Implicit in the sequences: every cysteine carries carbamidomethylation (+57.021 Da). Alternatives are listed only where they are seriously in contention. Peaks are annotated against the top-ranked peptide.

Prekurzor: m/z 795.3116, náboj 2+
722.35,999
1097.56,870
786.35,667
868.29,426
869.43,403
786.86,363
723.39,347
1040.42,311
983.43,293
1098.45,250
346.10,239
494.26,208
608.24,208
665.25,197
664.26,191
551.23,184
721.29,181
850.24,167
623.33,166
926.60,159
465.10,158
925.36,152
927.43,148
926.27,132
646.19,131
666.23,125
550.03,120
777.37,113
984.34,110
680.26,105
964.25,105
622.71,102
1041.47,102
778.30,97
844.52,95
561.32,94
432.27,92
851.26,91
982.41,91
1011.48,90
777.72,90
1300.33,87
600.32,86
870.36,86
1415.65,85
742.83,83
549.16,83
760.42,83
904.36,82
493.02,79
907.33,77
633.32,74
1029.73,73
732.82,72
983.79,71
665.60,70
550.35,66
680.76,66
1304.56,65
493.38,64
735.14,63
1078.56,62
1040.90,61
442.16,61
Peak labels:
ion	m/z
y4	494.26
y5	551.23
y6	608.24
y7	665.25
y8	722.35
y9	869.43
y11	983.43
y12	1040.42
y13	1097.56
y13++	549.16
y14++	622.71
y15++	680.26
b3	346.10
b7	664.26
b8	721.29
b9	868.29
b10	925.36
b11	982.41
b16	1415.65
b7-H2O	646.19
b9-H2O	850.24
b10-H2O	907.33
b13-H2O	1078.56
a4	465.10
p-H2O++	786.35
y8 iso1	723.39
b9-H2O iso1	851.26
y9 iso1	870.36
y13 iso1	1098.45
Potential peptides:
* DDDFGGGGFGGGGGFDR: 0.99
Molecular formula: C67H88N20O26
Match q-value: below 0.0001
Residues the ladder does not order: G14-D16

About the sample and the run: Organism(s): Prymnesium parvum. Experimental condition: strain: 12B1; material: lyophilized cell pellet; extract: tryptic peptides (urea/SDS lysate). Enzymatic digestion was performed using trypsin. Instrument: Orbitrap Fusion; fragmentation: CID. Expect fragment mass errors of up to 0.5 m/z.